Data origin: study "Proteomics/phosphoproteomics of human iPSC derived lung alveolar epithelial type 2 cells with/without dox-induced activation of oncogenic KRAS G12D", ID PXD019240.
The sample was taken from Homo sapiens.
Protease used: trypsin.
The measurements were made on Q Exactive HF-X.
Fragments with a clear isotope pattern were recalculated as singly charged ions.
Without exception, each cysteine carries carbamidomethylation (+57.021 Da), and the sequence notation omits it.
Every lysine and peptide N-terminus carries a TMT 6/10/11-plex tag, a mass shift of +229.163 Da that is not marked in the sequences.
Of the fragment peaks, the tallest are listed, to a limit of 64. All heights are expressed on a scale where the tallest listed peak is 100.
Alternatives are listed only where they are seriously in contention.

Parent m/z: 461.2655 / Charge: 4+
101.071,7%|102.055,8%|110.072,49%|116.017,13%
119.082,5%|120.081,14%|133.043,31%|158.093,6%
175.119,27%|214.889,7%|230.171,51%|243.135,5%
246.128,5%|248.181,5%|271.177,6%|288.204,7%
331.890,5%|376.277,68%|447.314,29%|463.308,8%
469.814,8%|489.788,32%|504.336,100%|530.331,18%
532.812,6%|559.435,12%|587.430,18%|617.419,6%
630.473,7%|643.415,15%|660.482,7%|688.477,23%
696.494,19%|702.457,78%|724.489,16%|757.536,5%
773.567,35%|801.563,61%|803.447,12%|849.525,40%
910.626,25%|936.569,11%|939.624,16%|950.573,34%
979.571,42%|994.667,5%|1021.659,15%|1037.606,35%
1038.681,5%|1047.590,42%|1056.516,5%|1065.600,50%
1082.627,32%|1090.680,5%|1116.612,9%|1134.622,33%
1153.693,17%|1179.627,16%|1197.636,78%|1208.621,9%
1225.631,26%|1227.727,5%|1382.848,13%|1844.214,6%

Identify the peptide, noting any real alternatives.
* KDFESCLGAK (prob. 99%)

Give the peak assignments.
102.055 [E immonium] | 120.081 [F immonium] | 133.043 [C(cam) immonium] | 230.171 [tag ion] | 376.277 [y1] | 447.314 [y2] | 489.788 [b4^2+] | 504.336 [y3] | 559.435 [a1] | 587.430 [b1] | 617.419 [y4] | 702.457 [b2] | 849.525 [b3] | 1037.606 [a5] | 1047.590 [b5-H2O] | 1065.600 [b5] | 1197.636 [a6] | 1225.631 [b6]